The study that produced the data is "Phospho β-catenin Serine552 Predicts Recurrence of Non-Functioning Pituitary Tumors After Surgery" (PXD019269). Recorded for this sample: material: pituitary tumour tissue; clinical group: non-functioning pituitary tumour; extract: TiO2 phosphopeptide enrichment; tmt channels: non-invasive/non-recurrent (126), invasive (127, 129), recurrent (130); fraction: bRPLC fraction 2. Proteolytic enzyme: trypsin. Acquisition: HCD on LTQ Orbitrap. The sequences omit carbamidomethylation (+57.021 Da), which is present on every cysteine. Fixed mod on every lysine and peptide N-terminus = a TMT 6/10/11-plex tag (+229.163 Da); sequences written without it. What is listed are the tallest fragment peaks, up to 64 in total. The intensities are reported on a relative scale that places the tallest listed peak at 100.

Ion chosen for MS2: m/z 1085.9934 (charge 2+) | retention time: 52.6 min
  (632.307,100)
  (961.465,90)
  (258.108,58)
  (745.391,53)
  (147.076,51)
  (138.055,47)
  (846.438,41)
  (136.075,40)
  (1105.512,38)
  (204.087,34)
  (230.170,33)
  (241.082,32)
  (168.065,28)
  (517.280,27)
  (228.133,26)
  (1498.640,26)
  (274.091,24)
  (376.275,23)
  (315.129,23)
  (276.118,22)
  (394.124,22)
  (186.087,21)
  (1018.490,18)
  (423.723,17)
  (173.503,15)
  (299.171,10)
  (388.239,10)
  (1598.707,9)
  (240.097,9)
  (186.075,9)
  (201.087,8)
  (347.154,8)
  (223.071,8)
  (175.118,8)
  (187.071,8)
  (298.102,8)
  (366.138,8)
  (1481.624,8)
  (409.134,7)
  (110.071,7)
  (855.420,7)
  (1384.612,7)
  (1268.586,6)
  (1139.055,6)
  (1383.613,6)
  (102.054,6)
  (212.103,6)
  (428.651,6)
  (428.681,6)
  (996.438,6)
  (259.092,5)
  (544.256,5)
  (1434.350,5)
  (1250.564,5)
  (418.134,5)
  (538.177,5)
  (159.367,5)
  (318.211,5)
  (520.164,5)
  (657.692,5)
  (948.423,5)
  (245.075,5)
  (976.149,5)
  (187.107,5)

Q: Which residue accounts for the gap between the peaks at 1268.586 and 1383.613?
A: gap=115.027; residue=aspartate (D); residue mass=115.027

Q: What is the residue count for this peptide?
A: It has 18 residues.

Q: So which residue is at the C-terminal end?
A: Q, that is, glutamine.

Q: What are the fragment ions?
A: {"y_1": 147.076, "y_2": 276.118, "y_3": 347.154, "b_2": 388.239, "b_3": 517.280, "b_4": 632.307, "b_5": 745.391, "b_6": 846.438, "b_7": 961.465, "b_8": 1018.490, "b_9": 1105.512, "b_10": 1268.586, "b_11": 1383.613, "b_12": 1498.640, "y_2-18": 258.108, "y_2-17": 259.092, "b_10-18": 1250.564, "int NA": 186.087, "int AE": 201.087, "int LN": 228.133, "int ED": 245.075, "int LNA": 299.171, "int NAE": 315.129, "int YDD": 394.124, "Imm-E": 102.054, "Imm-Y": 136.075, "whole tag": 230.170, "b_11 13C": 1384.612}

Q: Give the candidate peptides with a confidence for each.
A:
  SAEDLTDGSYDDVLNAEQ 0.99

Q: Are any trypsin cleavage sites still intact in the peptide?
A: It has none.

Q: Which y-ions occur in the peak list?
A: y1, y2 and y3.